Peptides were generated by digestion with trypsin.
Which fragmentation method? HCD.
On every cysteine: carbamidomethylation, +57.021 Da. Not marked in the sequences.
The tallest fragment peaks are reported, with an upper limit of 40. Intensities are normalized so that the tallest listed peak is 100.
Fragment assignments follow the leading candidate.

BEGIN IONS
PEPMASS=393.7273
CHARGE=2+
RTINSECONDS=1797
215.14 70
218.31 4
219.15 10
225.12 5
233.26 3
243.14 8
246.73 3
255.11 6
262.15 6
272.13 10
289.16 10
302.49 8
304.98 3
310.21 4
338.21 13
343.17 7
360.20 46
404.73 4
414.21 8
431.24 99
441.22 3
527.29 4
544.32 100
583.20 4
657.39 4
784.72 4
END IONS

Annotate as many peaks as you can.
a2+ 215.14
b2-H2O+ 225.12
b2+ 243.14
y2-NH3+ 272.13
y2+ 289.16
b3-H2O+ 338.21
y3-NH3+ 343.17
y3+ 360.20
y4-NH3+ 414.21
y4+ 431.24
y5-NH3+ 527.29
y5+ 544.32

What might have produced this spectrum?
{"EILAANR": "almost certain"}

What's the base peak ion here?
The peak at m/z 544.32 belongs to y5+, i.e. the last 5 residues (LAANR), charge 1+.

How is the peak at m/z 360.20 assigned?
What appears at m/z 360.20 is y3+, namely the last 3 residues (ANR), charge 1+.

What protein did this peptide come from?
Low-density lipoprotein receptor-related protein 2 (LRP2, P98164), residues 776 to 782.